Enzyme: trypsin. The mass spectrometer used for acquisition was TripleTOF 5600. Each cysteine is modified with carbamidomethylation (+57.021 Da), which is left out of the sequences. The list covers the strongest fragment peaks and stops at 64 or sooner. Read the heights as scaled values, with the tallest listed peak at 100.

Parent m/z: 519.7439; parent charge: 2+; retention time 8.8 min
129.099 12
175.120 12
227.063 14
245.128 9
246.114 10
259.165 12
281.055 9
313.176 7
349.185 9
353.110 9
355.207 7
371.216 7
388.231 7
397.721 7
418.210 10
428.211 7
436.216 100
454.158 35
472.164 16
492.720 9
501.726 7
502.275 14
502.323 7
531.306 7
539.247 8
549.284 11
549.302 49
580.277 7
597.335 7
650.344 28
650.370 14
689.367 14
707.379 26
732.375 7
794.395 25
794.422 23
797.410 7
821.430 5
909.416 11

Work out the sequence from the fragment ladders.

The precursor m/z of 519.7439 at charge 2+ translates to a neutral mass of 1037.473 Da.

The y ions, taken from the C-terminus, build up from water plus a proton (19.018):
y1 175.120: +156.102 = R
y3 349.185: +174.065 = tentatively S + S
y4 436.216: +87.031 = S
y5 549.302: +113.086 = L/I
y6 650.344: +101.042 = T
y7 707.379: +57.035 = G
y8 794.395: +87.016 = S
y9 909.416: +115.021 = D
Interval from the last y ion to the full peptide (MH+): 129.06 = E

Together the steps give EDSGTLS(174.065 Da)R, with each open stretch written as its mass. Mass does not tell L from I, so L stands for either.

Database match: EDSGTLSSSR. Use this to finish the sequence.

Gap 174.065 -> SS (174.064)
Whole peptide: calculated 1037.463 Da, measured 1037.473.

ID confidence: 99%
Identified fragments: 175.120 is y1 +R; 349.185 is y3 +SS; 436.216 is y4 +S; 549.302 is y5 +L; 650.344 is y6 +T; 707.379 is y7 +G; 794.395 is y8 +S; 909.416 is y9 +D; 245.128 is y2-NH3; 418.210 is y4-H2O; 689.367 is y7-H2O; 227.063 is b2-H2O; 472.164 is b5-H2O